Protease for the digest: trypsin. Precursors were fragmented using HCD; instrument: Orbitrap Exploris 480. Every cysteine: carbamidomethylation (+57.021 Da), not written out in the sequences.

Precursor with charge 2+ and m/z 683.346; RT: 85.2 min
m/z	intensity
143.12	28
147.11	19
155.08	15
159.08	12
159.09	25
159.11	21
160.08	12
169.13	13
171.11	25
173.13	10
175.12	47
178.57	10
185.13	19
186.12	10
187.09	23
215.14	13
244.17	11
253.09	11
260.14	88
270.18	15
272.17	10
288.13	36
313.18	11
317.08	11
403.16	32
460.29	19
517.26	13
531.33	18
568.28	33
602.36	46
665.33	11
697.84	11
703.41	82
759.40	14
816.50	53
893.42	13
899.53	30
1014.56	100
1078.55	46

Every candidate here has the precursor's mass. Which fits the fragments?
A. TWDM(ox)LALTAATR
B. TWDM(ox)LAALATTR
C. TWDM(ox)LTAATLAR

Option C, TWDM(ox)LTAATLAR.

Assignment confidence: confident
Assignments: Imm-W = 159.09, y1 = 175.12, int. LA = 185.13, int. LT = 215.14, a2 = 260.14, b2 = 288.13, b3 = 403.16, y4 = 460.29, y5 = 531.33, y6 = 602.36, y7 = 703.41, y8 = 816.50, y9-CH4SO = 899.53, y10-CH4SO = 1014.56, y10 = 1078.55